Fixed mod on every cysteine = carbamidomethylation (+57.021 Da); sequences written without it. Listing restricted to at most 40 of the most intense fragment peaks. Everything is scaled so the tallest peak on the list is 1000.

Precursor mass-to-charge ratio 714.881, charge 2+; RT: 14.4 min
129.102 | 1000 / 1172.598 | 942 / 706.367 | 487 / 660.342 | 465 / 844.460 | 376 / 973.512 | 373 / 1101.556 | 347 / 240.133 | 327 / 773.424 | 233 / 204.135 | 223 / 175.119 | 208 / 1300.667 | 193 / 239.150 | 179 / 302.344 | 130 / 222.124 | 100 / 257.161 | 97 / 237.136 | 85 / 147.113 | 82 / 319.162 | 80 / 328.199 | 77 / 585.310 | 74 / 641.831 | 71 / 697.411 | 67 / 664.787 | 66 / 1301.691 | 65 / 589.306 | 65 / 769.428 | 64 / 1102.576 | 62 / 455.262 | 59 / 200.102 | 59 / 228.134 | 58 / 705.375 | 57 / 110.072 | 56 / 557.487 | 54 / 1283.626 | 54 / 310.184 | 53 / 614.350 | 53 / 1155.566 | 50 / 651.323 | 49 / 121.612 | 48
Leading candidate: KQAQEAIANQATR, probability 0.99
Modified residues: none | Formula: C58H101N21O21 | Monoisotopic mass: 1427.7481 Da | Explained intensity: 67% | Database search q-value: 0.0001 | Neutral mass: 1427.747 Da | Order not fixed by the main ion series: N9-T12
Peak identities:
129.102 | 1000 "?" / 1172.598 | 942 "y11" / 706.367 | 487 "prec-NH3²⁺" / 660.342 | 465 "y6" / 844.460 | 376 "y8" / 973.512 | 373 "y9" / 1101.556 | 347 "y10" / 240.133 | 327 "b2-NH3" / 773.424 | 233 "y7" / 204.135 | 223 "?" / 175.119 | 208 "y1" / 1300.667 | 193 "y12" / 239.150 | 179 "b2-H2O" / 302.344 | 130 "?" / 222.124 | 100 "?" / 257.161 | 97 "b2" / 237.136 | 85 "?" / 147.113 | 82 "?" / 319.162 | 80 "?" / 328.199 | 77 "b3" / 585.310 | 74 "b5" / 641.831 | 71 "y12-H2O²⁺" / 697.411 | 67 "?" / 664.787 | 66 "?" / 1301.691 | 65 "?" / 589.306 | 65 "y5" / 769.428 | 64 "b7" / 1102.576 | 62 "?" / 455.262 | 59 "?" / 200.102 | 59 "int(QA)" / 228.134 | 58 "?" / 705.375 | 57 "?" / 110.072 | 56 "?" / 557.487 | 54 "?" / 1283.626 | 54 "y12-NH3" / 310.184 | 53 "b3-H2O" / 614.350 | 53 "?" / 1155.566 | 50 "y11-NH3" / 651.323 | 49 "?" / 121.612 | 48 "?"

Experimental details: Proteins were digested with trypsin.